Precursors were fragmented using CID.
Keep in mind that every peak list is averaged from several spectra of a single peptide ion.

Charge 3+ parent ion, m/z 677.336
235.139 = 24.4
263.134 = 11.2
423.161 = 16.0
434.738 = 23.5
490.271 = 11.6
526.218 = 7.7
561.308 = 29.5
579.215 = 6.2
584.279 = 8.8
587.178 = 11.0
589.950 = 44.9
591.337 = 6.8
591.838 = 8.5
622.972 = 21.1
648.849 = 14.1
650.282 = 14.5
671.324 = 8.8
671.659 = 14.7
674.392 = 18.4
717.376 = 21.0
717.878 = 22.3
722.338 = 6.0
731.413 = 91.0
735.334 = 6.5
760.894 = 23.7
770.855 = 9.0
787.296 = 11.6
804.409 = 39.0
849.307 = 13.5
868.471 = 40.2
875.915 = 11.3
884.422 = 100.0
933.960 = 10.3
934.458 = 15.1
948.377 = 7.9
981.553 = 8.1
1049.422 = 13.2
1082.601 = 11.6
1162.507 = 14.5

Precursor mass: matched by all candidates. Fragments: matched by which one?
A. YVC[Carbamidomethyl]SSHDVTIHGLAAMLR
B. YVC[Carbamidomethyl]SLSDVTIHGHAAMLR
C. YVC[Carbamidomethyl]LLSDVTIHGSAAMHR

Option A: YVC[Carbamidomethyl]SSHDVTIHGLAAMLR.

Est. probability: 0.99
Identified fragments:
| m/z | ion |
|---|---|
| 490.271 | y4 |
| 561.308 | y5 |
| 674.392 | y6 |
| 731.413 | y7 |
| 868.471 | y8 |
| 434.738 | y8²⁺ |
| 981.553 | y9 |
| 1082.601 | y10 |
| 591.337 | y11²⁺ |
| 648.849 | y12²⁺ |
| 717.376 | y13²⁺ |
| 760.894 | y14²⁺ |
| 804.409 | y15²⁺ |
| 884.422 | y16²⁺ |
| 589.950 | y16³⁺ |
| 933.960 | y17²⁺ |
| 622.972 | y17³⁺ |
| 263.134 | b2 |
| 423.161 | b3 |
| 849.307 | b7 |
| 948.377 | b8 |
| 1049.422 | b9 |
| 1162.507 | b10 |
| 650.282 | b11²⁺ |
| 735.334 | b13²⁺ |
| 770.855 | b14²⁺ |
| 875.915 | y16-NH3²⁺ |
| 579.215 | b5-H2O |
| 235.139 | a2 |
| 671.324 | p-H2O³⁺ |
| 671.659 | p-NH3³⁺ |
| 591.838 | y11²⁺ M+1 |
| 717.878 | y13²⁺ M+1 |
| 934.458 | y17²⁺ M+1 |